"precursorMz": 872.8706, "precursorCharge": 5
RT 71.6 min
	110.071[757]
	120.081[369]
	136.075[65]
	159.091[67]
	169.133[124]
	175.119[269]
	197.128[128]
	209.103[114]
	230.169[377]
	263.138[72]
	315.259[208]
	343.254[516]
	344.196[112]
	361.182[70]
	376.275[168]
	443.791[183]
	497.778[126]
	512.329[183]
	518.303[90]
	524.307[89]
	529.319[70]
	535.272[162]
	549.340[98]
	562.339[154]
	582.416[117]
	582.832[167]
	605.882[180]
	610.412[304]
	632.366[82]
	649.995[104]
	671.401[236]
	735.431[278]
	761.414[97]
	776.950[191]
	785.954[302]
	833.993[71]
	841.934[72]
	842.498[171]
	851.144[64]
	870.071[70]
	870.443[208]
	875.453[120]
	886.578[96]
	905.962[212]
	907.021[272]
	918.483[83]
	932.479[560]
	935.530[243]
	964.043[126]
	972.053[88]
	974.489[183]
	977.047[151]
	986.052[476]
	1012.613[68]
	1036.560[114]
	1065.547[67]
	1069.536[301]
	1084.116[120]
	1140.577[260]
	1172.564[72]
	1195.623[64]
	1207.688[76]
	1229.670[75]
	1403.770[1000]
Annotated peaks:
175.119: y1
361.182: y3
761.414: y7
875.453: y8
932.479: y9
1069.536: y10
535.272: y10++
1140.577: y11
841.934: y16++
870.443: y17++
905.962: y18++
974.489: y19++
649.995: y19+++
1195.623: y23++
529.319: b3
886.578: b4
443.791: b4++
549.340: b6++
605.882: b7++
671.401: b8++
735.431: b9++
785.954: b10++
842.498: b11++
907.021: b12++
935.530: b13++
986.052: b14++
1084.116: b16++
1036.560: b25+++
776.950: b10-H2O++
977.047: b14-H2O++
169.133: int PV-CO
197.128: int PV
209.103: int HA
344.196: int PVF
110.071: imm(H)
120.081: imm(F)
230.169: whole tag
Possible identities:
* (tmt)-DAIK(tmt)PNLMQTLEGTPVFVHAGPFANIAHGNSSIIADR, 99%
PTMs: a TMT 6/10/11-plex tag on the N-terminus and a TMT 6/10/11-plex tag on K4; Theoretical neutral mass: 4359.3204 Da; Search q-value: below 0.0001; Protein: C-1-tetrahydrofolate synthase, cytoplasmic (Mthfd1, Q922D8); Location: 617-653; Observed mass: 4359.317 Da; Residues the ladder does not order: D1-I3, P5-N6, P15-V16, F17-V18, P22-N25, S31-I34, A35-D36

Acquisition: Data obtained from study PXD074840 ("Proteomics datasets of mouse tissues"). The sample was obtained from Mus musculus. The sample: strain: C57BL/6N; sex: male and female mixed in TMT set. Proteolytic enzyme: trypsin. Instrument: Orbitrap Exploris 240 (fragmentation by HCD).